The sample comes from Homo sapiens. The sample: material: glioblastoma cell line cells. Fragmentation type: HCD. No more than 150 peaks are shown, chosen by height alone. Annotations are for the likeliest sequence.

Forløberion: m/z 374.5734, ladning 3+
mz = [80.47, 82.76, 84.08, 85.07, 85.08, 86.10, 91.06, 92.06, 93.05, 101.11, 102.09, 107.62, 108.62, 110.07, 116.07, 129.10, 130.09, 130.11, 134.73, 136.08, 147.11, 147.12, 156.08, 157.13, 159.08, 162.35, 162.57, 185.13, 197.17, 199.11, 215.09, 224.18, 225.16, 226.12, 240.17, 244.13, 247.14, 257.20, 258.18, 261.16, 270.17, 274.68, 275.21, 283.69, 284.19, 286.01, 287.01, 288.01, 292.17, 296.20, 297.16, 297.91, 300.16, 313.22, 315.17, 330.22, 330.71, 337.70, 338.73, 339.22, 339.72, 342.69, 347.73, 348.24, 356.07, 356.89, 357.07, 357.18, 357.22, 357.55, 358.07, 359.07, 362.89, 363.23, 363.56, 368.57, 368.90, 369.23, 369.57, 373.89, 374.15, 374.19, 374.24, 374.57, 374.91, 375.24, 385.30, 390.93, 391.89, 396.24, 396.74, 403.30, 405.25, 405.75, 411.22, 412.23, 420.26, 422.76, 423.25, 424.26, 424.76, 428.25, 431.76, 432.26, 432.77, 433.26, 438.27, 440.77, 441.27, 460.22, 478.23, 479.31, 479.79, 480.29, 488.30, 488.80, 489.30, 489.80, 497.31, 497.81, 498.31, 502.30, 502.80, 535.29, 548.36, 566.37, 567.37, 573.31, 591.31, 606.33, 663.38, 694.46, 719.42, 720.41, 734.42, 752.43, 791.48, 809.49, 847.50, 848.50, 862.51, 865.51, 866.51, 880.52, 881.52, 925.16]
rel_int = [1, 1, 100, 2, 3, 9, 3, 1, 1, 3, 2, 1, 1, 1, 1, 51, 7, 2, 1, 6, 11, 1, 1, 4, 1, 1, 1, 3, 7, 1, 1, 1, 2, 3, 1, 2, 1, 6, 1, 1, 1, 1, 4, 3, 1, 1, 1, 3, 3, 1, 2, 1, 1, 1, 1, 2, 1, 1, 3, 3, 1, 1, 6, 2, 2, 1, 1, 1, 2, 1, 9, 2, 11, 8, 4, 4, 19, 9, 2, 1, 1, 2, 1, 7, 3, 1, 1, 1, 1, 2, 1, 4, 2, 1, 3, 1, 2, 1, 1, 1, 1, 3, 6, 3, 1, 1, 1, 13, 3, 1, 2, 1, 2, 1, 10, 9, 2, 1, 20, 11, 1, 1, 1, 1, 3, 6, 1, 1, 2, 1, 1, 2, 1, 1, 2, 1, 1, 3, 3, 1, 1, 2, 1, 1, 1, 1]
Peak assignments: 147.11 is y1 +K | 275.21 is y2 +K | 403.30 is y3 +K | 566.37 is y4 +Y | 283.69 is y4++ | 694.46 is y5 +K | 347.73 is y5++ | 809.49 is y6 +D | 405.25 is y6++ | 880.52 is y7 +A | 440.77 is y7++ | 497.31 is y8++ +L | 313.22 is b3 +KLA | 428.25 is b4 +D | 719.42 is b6 +KY | 847.50 is b7 +K | 424.26 is b7++ | 488.30 is b8++ +K | 129.10 is y1-H2O | 130.09 is y1-NH3 | 257.20 is y2-H2O | 258.18 is y2-NH3 | 385.30 is y3-H2O | 548.36 is y4-H2O | 339.22 is y5-NH3++ | 791.48 is y6-H2O | 396.24 is y6-H2O++ | 431.76 is y7-H2O++ | 224.18 is b2-H2O | 225.16 is b2-NH3 | 296.20 is b3-NH3 | 411.22 is b4-NH3 | 270.17 is b5-NH3++ | 479.79 is b8-NH3++ | 101.11 is a1 | 368.57 is p-H2O+++ | 368.90 is p-NH3+++ | 374.57 is p+++ | 300.16 is internal LAD | 315.17 is internal ADK | 420.26 is internal KYK | 478.23 is internal ADKY | 535.29 is internal DKYK | 84.08 is imm. K-NH3 | 86.10 is imm. L/I | 136.08 is imm. Y | 85.08 is imm. K-NH3 iso1 | 130.11 is y1-H2O iso1 | 284.19 is y4++ iso1 | 339.72 is y5-NH3++ iso1 | 348.24 is y5++ iso1 | 369.23 is p-NH3+++ iso1 | 369.57 is p-NH3+++ iso2 | 374.91 is p+++ iso1 | 396.74 is y6-H2O++ iso1 | 405.75 is y6++ iso1 | 412.23 is b4-NH3 iso1 | 424.76 is b7++ iso1 | 432.26 is y7-H2O++ iso1 | 432.77 is y7-H2O++ iso2 | 433.26 is y7-H2O++ iso3 | 441.27 is y7++ iso1 | 480.29 is b8-NH3++ iso1 | 488.80 is b8++ iso1 | 489.30 is b8++ iso2 | 489.80 is b8++ iso3 | 497.81 is y8++ iso1 | 498.31 is y8++ iso2 | 567.37 is y4 iso1 | 881.52 is y7 iso1
What it could be: {"KLADKYKKK": "99%"}
Monoisotopic mass: 1120.6968 Da | Protein: Protein disulfide-isomerase A6 (PDIA6, Q15084) | Measured neutral mass: 1120.698 Da | Order not shown by the fragments: none